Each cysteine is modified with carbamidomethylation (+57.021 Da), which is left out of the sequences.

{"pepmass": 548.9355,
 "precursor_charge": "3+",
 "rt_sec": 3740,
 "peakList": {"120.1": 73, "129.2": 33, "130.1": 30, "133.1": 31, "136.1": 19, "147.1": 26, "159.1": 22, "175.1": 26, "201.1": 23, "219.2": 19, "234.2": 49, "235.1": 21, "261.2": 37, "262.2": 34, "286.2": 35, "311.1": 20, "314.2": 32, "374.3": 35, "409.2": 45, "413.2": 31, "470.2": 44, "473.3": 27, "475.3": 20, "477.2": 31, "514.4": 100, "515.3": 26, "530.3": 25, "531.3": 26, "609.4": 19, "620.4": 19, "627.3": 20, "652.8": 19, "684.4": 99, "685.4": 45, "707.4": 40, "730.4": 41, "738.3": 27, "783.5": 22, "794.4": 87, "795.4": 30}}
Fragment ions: immonium F at 120.1, y1-H2O at 129.2, y1 at 147.1, a2 at 234.2, y2 at 261.2, y3 at 374.3, b3 at 409.2, y4 at 473.3, b5 at 609.4, y5 at 620.4, b11-H2O 2+ at 627.3, y6 at 707.4, b6 at 738.3, y7 at 794.4, y7 isotope at 795.4
Assignment: NFFAEEISSM[+15.9949]VLNK (0.99)
PTMs: oxidation on M10
Molecular formula: C73H113N17O24S
Calculated monoisotopic mass: 1643.7865 Da
Share of listed intensity explained: 40%
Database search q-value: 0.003
Organism: Exaiptasia diaphana

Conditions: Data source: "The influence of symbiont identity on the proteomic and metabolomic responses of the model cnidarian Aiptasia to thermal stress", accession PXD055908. The sample was taken from Exaiptasia diaphana. The proteins had been digested by trypsin. Data were collected with HCD fragmentation on Orbitrap Fusion Lumos. MS2 resolution: low (0.5 m/z tolerance).